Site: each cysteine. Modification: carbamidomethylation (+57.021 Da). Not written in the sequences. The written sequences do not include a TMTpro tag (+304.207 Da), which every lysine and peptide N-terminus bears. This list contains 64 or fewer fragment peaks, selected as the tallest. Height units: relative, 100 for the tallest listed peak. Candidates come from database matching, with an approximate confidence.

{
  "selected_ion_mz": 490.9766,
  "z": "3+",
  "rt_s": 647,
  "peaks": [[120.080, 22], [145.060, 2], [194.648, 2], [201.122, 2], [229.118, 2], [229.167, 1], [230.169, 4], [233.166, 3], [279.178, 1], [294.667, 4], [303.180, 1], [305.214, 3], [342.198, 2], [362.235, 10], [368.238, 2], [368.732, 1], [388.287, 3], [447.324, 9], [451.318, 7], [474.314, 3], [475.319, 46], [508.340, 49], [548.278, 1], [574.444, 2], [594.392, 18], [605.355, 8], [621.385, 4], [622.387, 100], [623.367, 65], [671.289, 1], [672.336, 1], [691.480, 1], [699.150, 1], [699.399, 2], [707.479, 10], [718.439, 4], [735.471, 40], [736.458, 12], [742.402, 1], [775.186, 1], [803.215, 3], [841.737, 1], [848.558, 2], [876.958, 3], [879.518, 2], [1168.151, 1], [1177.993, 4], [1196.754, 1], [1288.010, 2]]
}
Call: GLFIIDGK
Match confidence: 0.99
Runners-up: none close
Precursor neutral mass: 1469.908 Da
Residues whose order the peaks leave open: none
Identified fragments:
m/z 120.08: Imm-F
m/z 201.12: int ID-CO
m/z 229.12: int ID
m/z 303.18: y3-H2O++
m/z 305.21: tag ion
m/z 362.24: b1
m/z 368.73: y4++
m/z 447.32: a2
m/z 451.32: y1
m/z 475.32: b2
m/z 508.34: y2
m/z 594.39: a3
m/z 605.36: y3-H2O
m/z 622.39: b3
m/z 623.37: y3
m/z 707.48: a4
m/z 718.44: y4-H2O
m/z 735.47: b4
m/z 736.46: y4
m/z 848.56: b5

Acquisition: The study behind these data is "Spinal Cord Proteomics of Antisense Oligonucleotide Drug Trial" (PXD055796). The sample originates from Homo sapiens. Experimental condition: run type: fraction series; material: spinal cord tissue; extract: high-pH reversed-phase peptide fraction; fraction: 25. Digested with trypsin. Instrument = Orbitrap Astral; fragmentation = HCD.